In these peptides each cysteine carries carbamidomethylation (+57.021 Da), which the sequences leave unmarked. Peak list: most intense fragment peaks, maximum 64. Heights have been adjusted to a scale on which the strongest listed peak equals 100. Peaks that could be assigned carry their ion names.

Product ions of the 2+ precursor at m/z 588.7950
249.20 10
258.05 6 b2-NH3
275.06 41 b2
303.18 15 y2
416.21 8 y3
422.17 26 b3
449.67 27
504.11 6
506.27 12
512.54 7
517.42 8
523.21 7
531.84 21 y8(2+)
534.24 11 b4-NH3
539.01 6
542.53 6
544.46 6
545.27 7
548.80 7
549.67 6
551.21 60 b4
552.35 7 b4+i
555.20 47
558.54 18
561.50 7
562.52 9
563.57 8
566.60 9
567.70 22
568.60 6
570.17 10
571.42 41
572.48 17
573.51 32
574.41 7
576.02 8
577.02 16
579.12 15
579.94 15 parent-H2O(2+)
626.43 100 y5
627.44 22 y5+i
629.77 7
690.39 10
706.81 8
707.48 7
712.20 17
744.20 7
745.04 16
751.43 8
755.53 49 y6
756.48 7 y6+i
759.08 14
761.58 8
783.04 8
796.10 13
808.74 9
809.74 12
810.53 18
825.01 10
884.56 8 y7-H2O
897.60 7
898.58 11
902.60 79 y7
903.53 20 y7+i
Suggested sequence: NCFEPIIQR
Conf.: very strong
Chemical formula: C51H81N15O15S
Precursor mass error: -0.2 ppm
Matched intensity: 46%
Bonds covered: 6 of 8
Protein: Uncharacterized protein (Tb05.45E22.590, Q57Z20)
Protein positions: 328-336
Species: Trypanosoma brucei
Precursor neutral mass: 1175.575 Da

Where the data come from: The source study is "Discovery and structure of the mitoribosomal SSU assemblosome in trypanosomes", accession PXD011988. Source species: Trypanosoma brucei brucei TREU927. Experimental condition: strain: TREU927; material: affinity-purified mitoribosomal small subunit assembly intermediate. Digest: trypsin. Mass spectrometer: LTQ Orbitrap Elite. MS2 resolution: low (0.5 m/z tolerance).